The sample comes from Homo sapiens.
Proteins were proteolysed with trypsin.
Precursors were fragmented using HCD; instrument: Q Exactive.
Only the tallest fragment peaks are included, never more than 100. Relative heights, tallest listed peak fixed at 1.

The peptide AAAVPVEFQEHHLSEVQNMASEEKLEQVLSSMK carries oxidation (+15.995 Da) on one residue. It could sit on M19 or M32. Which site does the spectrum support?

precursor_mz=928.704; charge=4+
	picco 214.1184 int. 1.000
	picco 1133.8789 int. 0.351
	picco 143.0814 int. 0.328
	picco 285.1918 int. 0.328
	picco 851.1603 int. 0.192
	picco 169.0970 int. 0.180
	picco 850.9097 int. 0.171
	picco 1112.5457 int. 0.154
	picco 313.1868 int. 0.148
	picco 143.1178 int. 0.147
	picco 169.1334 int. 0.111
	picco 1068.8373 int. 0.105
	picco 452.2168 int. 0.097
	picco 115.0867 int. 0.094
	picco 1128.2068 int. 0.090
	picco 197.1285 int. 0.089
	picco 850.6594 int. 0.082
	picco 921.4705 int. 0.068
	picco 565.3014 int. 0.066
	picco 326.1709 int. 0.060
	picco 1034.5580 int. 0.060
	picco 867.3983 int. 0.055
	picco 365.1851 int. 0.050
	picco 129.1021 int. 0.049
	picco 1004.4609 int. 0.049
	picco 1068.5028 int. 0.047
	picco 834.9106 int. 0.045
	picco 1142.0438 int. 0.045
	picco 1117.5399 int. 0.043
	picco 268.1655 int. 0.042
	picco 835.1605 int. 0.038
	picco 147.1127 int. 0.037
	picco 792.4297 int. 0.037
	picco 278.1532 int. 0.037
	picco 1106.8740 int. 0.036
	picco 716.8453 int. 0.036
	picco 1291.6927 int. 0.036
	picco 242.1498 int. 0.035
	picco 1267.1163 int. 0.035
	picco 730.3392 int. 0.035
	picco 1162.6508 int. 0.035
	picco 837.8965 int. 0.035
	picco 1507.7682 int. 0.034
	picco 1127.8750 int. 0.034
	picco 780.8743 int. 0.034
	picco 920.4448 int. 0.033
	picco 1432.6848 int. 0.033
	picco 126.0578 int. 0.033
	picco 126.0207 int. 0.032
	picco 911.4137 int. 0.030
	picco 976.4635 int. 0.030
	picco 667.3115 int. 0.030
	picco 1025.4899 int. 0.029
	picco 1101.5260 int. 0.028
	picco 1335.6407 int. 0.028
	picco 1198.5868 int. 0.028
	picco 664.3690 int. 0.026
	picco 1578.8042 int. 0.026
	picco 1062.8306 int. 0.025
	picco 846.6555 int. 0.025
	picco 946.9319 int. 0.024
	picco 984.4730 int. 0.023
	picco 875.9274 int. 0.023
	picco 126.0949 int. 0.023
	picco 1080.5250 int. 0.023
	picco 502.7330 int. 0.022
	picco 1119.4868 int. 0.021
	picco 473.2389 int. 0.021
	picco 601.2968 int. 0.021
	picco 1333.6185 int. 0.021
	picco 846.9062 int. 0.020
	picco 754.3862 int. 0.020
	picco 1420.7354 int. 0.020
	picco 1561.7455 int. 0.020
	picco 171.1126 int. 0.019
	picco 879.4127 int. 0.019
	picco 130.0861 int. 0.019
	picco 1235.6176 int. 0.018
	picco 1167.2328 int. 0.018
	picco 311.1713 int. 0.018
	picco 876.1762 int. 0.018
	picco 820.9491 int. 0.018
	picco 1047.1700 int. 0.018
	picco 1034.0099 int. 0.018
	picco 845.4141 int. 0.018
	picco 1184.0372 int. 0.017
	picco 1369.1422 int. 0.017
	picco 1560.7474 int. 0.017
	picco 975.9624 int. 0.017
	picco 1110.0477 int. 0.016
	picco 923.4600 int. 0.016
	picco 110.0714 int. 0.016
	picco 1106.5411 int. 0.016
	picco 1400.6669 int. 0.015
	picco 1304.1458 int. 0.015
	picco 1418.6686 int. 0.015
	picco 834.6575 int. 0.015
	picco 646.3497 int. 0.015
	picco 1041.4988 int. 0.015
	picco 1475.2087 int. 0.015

ion(s): y4 at 452.2168, y5 at 565.3014 and y8 at 921.4705 | fits: M19 | does not fit: M32. With the modification at M19, the peptide reads AAAVPVEFQEHHLSEVQNM(ox)ASEEKLEQVLSSMK.

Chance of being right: 99%
Peak identities: y1 = 147.1127, y2 = 278.1532, y3 = 365.1851, y4 = 452.2168, y5 = 565.3014, y6 = 664.3690, y7 = 792.4297, y8 = 921.4705, y9 = 1034.5580, y10 = 1162.6508, y11 = 1291.6927, y11^2+ = 646.3497, y12 = 1420.7354, y13 = 1507.7682, y13^2+ = 754.3862, y14 = 1578.8042, y16^2+ = 920.4448, y17^2+ = 984.4730, y18^2+ = 1034.0099, y20^2+ = 1142.0438, y21^2+ = 1198.5868, y22^2+ = 1267.1163, y23^2+ = 1335.6407, y25^3+ = 976.4635, y26^3+ = 1025.4899, y27^3+ = 1068.5028, y28^3+ = 1101.5260, y29^3+ = 1133.8789, b2 = 143.0814, b3 = 214.1184, b4 = 313.1868, y1-H2O = 129.1021, y1-NH3 = 130.0861, y17-NH3^2+ = 975.9624, y20-CH4SO^2+ = 1110.0477, a2 = 115.0867, a4 = 285.1918, internal-AV-CO = 143.1178, internal-VP-CO = 169.1334, internal-AV = 171.1126, internal-VP = 197.1285, internal-AAV = 242.1498, internal-AVP = 268.1655, internal-PVE = 326.1709, internal-PVEF = 473.2389, internal-PVEFQ = 601.2968, internal-PVEFQE = 730.3392, Imm-H = 110.0714, y27^3+ isotope = 1068.8373